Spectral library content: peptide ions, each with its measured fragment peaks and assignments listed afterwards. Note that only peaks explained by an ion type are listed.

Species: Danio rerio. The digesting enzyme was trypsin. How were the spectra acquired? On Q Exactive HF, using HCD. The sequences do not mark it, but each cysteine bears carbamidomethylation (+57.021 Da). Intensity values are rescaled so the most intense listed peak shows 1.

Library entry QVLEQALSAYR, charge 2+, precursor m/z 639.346
<200.138, 0.565> "a2"
<228.134, 0.355> "b2"
<470.265, 0.867> "b4"
<609.333, 0.274> "y5"
<630.339, 1.000> "p-H2O(2+)"
<680.372, 0.414> "y6"
<808.423, 0.354> "y7"
<937.471, 0.631> "y8"
<1050.565, 0.854> "y9"
Assignment confidence: 99%

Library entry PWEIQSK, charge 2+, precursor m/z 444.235
<147.113, 0.085> "y1"
<159.092, 0.115> "imm(W)"
<216.135, 0.064> "y2-H2O"
<234.145, 0.238> "y2"
<256.145, 0.487> "a2"
<284.139, 0.356> "b2"
<344.191, 0.341> "y3-H2O"
<345.176, 0.177> "y3-NH3"
<353.183, 0.073> "int(EIQ-H2O)"
<362.201, 0.194> "y3"
<371.193, 0.069> "int(EIQ)"
<387.192, 0.072> "y6-NH3(2+)"
<413.184, 0.242> "b3"
<435.233, 0.048> "p-H2O(2+)"
<475.287, 0.325> "y4"
<526.268, 0.080> "b4"
<586.316, 0.185> "y5-H2O"
<604.330, 0.815> "y5"
<773.383, 0.052> "y6-NH3"
<790.409, 1.000> "y6"
Assignment confidence: 99%